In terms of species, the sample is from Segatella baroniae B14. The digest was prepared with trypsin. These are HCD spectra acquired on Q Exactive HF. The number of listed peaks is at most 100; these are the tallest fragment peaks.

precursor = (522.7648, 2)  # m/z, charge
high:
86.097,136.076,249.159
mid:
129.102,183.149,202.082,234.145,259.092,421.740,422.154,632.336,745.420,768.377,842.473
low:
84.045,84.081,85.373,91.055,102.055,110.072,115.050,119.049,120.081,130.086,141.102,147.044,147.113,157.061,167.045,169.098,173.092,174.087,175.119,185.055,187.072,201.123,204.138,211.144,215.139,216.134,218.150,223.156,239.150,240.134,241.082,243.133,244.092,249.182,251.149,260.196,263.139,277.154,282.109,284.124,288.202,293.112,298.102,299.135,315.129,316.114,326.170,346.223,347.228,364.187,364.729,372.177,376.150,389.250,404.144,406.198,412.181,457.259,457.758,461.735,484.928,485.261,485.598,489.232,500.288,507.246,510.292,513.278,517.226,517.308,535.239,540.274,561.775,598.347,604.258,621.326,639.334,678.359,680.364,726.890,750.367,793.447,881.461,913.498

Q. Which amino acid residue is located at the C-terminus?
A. K (lysine).

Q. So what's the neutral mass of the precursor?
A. By the relation M = (m/z − 1.00728) × 2, M is 1043.515 Da.

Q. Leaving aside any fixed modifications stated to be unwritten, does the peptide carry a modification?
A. No, there is none to report.

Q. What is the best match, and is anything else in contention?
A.
* YIEEYISK (confidence 0.99)

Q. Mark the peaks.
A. immonium E-18 at 84.045, immonium K-17 at 84.081, immonium L/I at 86.097, immonium E at 102.055, y1-18 at 129.102, y1-17 at 130.086, immonium Y at 136.076, y1 at 147.113, IS internal at 201.123, IE-28 internal at 215.139, y2-18 at 216.134, y2 at 234.145, EE-18 internal at 241.082, IE internal at 243.133, a2 at 249.159, EE internal at 259.092, b2 at 277.154, EY internal at 293.112, y3 at 347.228, YIS internal at 364.187, IEE internal at 372.177, EEY-18 internal at 404.144, b3 at 406.198, EEY internal at 422.154, a4 at 507.246, y4 at 510.292, b4-18 at 517.226, b4 at 535.239, y5-18 at 621.326, y5 at 639.334, y6-18 at 750.367, y6 at 768.377, y7 at 881.461

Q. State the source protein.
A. Tetratricopeptide repeat domain protein (PBR_2596, D8DYV1), residues 244 to 251.

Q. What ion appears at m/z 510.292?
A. The ion observed at m/z 510.292 is y4. It represents the last 4 residues (YISK), charge 1+.

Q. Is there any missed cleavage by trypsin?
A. Zero.